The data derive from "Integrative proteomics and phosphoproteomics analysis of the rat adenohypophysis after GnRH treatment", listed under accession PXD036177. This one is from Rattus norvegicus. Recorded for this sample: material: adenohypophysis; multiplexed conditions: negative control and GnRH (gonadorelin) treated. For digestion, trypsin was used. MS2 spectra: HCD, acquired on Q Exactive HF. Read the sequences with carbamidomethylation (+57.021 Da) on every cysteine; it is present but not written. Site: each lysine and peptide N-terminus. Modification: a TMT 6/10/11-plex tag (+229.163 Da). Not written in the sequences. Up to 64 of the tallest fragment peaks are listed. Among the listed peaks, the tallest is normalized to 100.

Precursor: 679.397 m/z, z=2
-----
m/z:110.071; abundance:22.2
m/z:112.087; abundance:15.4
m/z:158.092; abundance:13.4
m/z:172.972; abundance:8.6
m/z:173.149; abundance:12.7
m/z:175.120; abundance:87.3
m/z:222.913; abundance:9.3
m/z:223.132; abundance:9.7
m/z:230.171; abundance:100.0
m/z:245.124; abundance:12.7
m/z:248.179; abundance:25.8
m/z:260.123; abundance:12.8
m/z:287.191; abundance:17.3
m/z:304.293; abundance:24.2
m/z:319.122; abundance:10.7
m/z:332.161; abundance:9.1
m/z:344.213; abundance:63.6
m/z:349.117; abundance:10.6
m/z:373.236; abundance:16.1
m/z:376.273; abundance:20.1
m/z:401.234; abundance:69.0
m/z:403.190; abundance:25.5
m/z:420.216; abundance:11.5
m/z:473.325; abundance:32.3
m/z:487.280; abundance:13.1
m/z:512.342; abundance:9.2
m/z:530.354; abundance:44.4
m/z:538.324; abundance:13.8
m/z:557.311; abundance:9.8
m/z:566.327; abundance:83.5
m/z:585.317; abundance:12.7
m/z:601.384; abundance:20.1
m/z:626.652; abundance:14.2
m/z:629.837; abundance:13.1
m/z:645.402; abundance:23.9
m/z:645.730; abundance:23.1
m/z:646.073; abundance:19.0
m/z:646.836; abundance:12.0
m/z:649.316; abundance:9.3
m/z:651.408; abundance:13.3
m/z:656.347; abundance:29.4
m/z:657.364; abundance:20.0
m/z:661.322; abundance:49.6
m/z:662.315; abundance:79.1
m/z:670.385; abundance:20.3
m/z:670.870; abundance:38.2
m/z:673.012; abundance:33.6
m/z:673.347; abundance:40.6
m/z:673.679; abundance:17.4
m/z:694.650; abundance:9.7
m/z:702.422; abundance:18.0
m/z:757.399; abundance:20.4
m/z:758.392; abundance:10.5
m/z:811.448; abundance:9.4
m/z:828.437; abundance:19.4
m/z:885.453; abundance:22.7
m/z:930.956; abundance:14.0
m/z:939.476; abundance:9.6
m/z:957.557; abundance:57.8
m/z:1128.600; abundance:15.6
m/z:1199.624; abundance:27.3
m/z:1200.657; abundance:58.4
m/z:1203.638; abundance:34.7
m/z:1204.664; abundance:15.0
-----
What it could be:
1. GNPSATAGPK (very strong, 99%)
Modified residues: only the fixed ones
Backbone bonds with an ion: 8 of 9
Source protein: Neuronal migration protein doublecortin (Dcx, Q9ESI7)
Location: 276-285
Species: Rattus norvegicus
Annotated peaks: [(230.171, "cleaved tag"), (260.123, "int SAT"), (287.191, "b1"), (373.236, "a2"), (376.273, "y1"), (401.234, "b2"), (473.325, "y2"), (530.354, "y3"), (585.317, "b4"), (601.384, "y4"), (656.347, "b5"), (670.385, "precursor-18^2"), (670.870, "precursor-17^2"), (702.422, "y5"), (757.399, "b6"), (828.437, "b7"), (885.453, "b8"), (957.557, "y8")]